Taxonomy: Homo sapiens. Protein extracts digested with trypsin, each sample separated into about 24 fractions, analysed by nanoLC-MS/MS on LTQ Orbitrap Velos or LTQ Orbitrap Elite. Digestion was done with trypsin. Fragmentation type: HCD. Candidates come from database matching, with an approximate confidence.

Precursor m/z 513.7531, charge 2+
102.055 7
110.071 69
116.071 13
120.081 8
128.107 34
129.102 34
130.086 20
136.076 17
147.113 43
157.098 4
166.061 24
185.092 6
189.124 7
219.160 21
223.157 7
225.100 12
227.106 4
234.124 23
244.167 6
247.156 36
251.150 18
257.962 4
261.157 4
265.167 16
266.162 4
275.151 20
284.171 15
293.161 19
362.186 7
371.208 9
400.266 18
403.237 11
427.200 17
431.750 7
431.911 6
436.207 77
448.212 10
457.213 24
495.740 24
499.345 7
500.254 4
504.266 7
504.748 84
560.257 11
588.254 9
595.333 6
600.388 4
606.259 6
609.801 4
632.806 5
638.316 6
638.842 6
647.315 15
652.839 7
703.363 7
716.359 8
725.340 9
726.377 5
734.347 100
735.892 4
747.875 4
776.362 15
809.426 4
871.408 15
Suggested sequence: (ac)-LHSFESHK
Estimated confidence: almost certain, 99%
Modified residues: acetylation on the N-terminus | Formula: C46H67N13O14 | Source protein: Histone-binding protein RBBP4 (RBBP4, Q09028) | Position in protein: 310-317 | Precursor neutral mass: 1025.492 Da | Order taken from the database: F4-E5
What each peak is:
- 102.06: immonium E
- 110.07: immonium H
- 120.08: immonium F
- 128.11: a1
- 129.10: y1-H2O
- 130.09: y1-NH3
- 147.11: y1
- 225.10: int HS
- 265.17: a2
- 266.16: y2-H2O
- 275.15: b2-H2O
- 284.17: y2
- 293.16: b2
- 362.19: b3-H2O
- 371.21: y3
- 427.20: y7-H2O^2
- 436.21: y7^2
- 504.75: precursor-H2O^2
- 647.32: y5
- 734.35: y6
- 871.41: y7